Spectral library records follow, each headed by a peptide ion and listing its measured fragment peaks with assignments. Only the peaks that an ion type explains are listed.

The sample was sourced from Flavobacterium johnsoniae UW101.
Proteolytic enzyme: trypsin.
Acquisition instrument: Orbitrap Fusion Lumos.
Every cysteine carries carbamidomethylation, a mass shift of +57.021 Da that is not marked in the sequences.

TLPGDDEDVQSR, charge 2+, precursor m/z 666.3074
	127.086|3 int. PG-CO
	155.081|9 int. PG
	175.118|3 y1
	187.144|31 a2
	215.139|8 b2
	228.134|3 int. VQ
	262.152|2 y2
	270.108|9 int. PGD
	385.135|9 int. PGDD
	390.209|5 y3
	489.278|15 y4
	514.178|2 int. PGDDE
	550.236|5 y10-H2O++
	559.241|100 y10++
	604.304|11 y5
	629.204|5 int. PGDDED
	715.336|3 y6-H2O
	733.347|14 y6
	848.373|15 y7
	963.401|17 y8
	1020.422|52 y9
	1117.475|45 y10
Match confidence: high

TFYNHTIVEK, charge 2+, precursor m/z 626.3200
	120.080|17 imm(F)
	129.102|24 y1-H2O
	130.085|16 y1-NH3
	136.075|16 imm(Y)
	147.112|28 y1
	221.128|100 a2
	239.114|4 int. HT
	249.123|31 b2
	252.109|5 int. NH
	258.144|25 y2-H2O
	276.155|14 y2
	278.112|4 int. YN
	375.222|10 y3
	466.238|3 int. NHTI
	488.306|10 y4
	493.749|6 y8-NH3++
	502.263|10 y8++
	516.219|6 int. YNHT
	575.797|7 y9++
	589.354|13 y5
	635.293|6 a5
	663.289|9 b5
	708.401|4 y6-H2O
	726.413|19 y6
	746.326|7 b6-H2O
	764.333|18 b6
	823.435|4 y7-NH3
	840.455|20 y7
	859.407|8 b7-H2O
	877.418|9 b7
	958.481|6 b8-H2O
	976.487|9 b8
	985.509|4 y8-H2O
	986.494|7 y8-NH3
	1003.518|37 y8
	1105.531|4 b9
Match confidence: high

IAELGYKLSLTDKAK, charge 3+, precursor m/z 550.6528
	136.075|41 imm(Y)
	147.112|22 y1
	157.133|70 a2
	185.128|67 b2
	218.150|42 y2
	243.134|19 int. EL
	314.169|29 b3
	668.894|48 y12++
	724.408|25 y13-H2O++
	733.416|55 y13++
	762.434|57 y7
	768.935|100 y14++
	875.518|44 y8
Match confidence: high

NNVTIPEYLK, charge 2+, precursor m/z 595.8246
	129.102|22 y1-H2O
	136.076|19 imm(Y)
	147.113|16 y1
	201.098|7 a2
	212.066|22 b2-NH3
	229.093|74 b2
	260.196|12 y2
	328.162|24 b3
	390.167|35 int. PEY
	411.200|9 b4-H2O
	412.182|7 b4-NH3
	423.260|16 y3
	503.250|13 int. IPEY
	649.356|100 y5
	750.378|9 b7-H2O
	762.440|16 y6
	863.487|68 y7
	962.558|22 y8
Match confidence: high

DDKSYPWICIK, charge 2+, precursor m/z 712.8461
	129.102|83 y1-H2O
	136.075|12 imm(Y)
	147.112|18 y1
	274.123|17 int. IC
	420.227|49 y3
	428.176|21 b4-H2O
	446.187|23 b4
	557.251|20 int. PWIC
	816.440|100 y6
	979.510|29 y7
	1066.537|32 y8
Match confidence: high